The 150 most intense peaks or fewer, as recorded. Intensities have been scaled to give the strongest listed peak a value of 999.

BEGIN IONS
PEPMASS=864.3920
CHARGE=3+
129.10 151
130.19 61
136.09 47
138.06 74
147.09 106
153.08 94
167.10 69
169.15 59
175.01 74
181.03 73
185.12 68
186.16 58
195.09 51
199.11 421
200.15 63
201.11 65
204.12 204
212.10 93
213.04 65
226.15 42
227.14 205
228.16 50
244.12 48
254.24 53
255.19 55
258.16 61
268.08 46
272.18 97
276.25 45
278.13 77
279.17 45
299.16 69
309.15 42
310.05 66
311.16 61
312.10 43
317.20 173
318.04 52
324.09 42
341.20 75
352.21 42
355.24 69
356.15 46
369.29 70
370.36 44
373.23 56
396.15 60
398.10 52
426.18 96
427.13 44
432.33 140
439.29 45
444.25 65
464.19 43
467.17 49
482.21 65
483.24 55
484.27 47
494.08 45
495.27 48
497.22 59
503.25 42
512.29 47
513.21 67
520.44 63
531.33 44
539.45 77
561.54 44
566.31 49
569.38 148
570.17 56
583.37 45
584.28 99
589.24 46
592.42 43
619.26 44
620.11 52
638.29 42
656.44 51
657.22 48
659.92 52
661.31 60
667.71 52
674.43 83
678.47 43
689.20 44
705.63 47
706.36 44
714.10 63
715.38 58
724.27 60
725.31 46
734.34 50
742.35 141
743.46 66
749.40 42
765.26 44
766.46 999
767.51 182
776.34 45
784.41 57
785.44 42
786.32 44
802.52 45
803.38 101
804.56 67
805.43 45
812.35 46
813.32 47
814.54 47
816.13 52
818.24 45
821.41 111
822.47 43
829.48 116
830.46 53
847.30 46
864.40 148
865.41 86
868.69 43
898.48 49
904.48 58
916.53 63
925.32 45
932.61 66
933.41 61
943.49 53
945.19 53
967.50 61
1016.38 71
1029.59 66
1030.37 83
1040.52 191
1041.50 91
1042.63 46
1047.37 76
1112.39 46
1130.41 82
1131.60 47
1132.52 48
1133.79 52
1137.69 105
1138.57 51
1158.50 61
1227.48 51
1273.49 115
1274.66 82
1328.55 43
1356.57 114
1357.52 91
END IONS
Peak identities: 199.11 = a2, 227.14 = b2, 204.12 = y2, 1040.52 = y10, 317.20 = y3, 129.10 = y1-18, 569.38 = y11^2, 742.35 = y7, 432.33 = y4, 829.48 = y8, 1273.49 = b11, 1356.57 = b12-98, 147.09 = y1, 1137.69 = y11 or b20^2, 1357.52 = b12-98 M+1, 1041.50 = y10 M+1, 1274.66 = b11 M+1, 341.20 = b3, 743.46 = y7 M+1, 1158.50 = b10, 830.46 = y8 M+1, 943.49 = y9, 531.33 = y5
Sequence: LLNSTNRDDEDT[Phospho]PPNSPNVDLGK
Confidence in the match: confident, 98%
Lower-ranked matches: none
Mods: phosphorylation on T12
Formula: C103H168N31O45P
Calculated mass: 2590.1548 Da
Species: Mus musculus

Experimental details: Species: Mus musculus. Note that the instrument was Orbitrap Fusion Lumos. Low-resolution MS/MS; allow 0.5 m/z on fragment masses.